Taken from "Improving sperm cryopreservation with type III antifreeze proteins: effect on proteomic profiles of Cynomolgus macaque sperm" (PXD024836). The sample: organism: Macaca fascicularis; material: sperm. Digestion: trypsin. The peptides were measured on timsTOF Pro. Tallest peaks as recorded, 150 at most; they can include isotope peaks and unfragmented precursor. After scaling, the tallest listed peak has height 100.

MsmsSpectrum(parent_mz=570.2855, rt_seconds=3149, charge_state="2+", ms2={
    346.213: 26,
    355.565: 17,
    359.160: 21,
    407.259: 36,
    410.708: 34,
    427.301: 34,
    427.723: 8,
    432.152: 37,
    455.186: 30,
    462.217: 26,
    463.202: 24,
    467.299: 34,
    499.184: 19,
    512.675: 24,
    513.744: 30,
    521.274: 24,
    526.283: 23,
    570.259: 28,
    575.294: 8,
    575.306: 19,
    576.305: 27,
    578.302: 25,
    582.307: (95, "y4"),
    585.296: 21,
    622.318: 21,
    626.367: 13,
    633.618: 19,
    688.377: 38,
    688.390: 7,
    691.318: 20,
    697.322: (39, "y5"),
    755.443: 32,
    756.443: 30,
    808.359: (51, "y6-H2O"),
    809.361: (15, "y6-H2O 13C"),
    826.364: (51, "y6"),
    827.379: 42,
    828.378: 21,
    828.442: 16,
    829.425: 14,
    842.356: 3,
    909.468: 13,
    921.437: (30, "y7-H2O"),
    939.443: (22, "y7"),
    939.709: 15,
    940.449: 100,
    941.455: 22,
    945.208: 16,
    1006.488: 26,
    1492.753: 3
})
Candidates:
* SLLEDMIYR 0.99
Modified residues: none
Elemental formula: C50H82N12O16S
Calculated mass: 1138.5692 Da
Error: -11.2 ppm
Matched intensity: 22%
Observed mass: 1138.556 Da